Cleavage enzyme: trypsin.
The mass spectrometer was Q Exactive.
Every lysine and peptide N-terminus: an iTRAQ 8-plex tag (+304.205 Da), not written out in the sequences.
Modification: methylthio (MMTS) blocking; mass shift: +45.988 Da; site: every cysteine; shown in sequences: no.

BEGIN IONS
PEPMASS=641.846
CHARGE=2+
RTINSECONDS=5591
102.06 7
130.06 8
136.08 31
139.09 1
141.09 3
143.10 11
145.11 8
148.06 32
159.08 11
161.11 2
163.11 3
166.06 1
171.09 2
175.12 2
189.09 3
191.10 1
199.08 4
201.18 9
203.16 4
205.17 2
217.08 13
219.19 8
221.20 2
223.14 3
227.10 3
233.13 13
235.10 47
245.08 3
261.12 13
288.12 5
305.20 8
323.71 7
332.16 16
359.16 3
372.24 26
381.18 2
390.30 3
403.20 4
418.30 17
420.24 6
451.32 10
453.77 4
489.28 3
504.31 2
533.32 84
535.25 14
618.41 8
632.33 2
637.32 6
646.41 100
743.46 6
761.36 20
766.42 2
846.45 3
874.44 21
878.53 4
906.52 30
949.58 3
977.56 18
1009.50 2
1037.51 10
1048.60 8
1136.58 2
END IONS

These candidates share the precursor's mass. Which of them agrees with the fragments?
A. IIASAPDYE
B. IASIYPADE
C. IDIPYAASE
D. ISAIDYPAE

C. A count of matched b and y ions gives 2 for A, 3 for B, 8 for C and 2 for D.

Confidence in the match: very high, 99%
Labelled peaks:
- Imm-Y, 136.08
- y1, 148.06
- y2-H2O, 217.08
- internal PY-CO, 233.13
- internal PY, 261.12
- y3-H2O, 288.12
- internal PYA, 332.16
- y4-H2O, 359.16
- a1, 390.30
- b1, 418.30
- b2, 533.32
- a3, 618.41
- b3, 646.41
- b4, 743.46
- a5, 878.53
- b5, 906.52
- b6, 977.56
- b7, 1048.60